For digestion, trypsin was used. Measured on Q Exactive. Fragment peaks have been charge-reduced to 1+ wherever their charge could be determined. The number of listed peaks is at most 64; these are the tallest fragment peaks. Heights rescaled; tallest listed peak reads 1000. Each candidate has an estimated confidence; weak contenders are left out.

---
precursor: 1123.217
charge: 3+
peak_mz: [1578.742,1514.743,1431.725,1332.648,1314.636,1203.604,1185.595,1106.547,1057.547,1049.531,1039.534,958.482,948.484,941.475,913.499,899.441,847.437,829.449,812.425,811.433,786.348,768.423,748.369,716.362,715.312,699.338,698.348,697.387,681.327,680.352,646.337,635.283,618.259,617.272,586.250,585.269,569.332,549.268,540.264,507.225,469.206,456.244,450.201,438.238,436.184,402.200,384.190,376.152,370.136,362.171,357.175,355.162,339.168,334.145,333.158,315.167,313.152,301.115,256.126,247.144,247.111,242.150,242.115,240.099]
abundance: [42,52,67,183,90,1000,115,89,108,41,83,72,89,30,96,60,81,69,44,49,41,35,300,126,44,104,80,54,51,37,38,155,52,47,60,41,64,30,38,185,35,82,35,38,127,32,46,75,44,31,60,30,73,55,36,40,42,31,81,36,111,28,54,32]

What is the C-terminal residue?
The residue is lysine (K).

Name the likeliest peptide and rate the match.
TGTAASNLIEVFVDGQSVM[+15.9949]VEPGTTVLQAC[+57.0215]EK
Reliability: confident

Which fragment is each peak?
1203.604 y11, 748.369 y6, 507.225 y4, 1332.648 y12, 635.283 y5, 436.184 y3, 716.362 b8, 1185.595 y11-H2O, 247.111 VM[+15.9949] internal, 1057.547 b11, 699.338 b8-NH3, 1314.636 y12-H2O, 948.484 y8, 1106.547 y10, 1039.534 b11-H2O, 456.244 PGTTV internal, 847.437 y7, 698.348 b8-H2O, 376.152 M[+15.9949]VE internal, 958.482 b10, 829.449 b9, 1431.725 y13, 569.332 PGTTVL internal, 357.175 PGTT internal, 586.250 b7-NH3, 334.145 SVM[+15.9949] internal, 242.115 b3-H2O, 618.259 y5-NH3, 811.433 b9-H2O, 617.272 y5-H2O, 384.190 b5-H2O, 812.425 b9-NH3, 1578.742 y14, 313.152 b4-H2O, 585.269 b7-H2O, 1049.531 y9, 315.167 SNL internal, 247.144 VF internal, 402.200 b5, 301.115 DGQ internal, 362.171 FVD internal, 242.150 LQ internal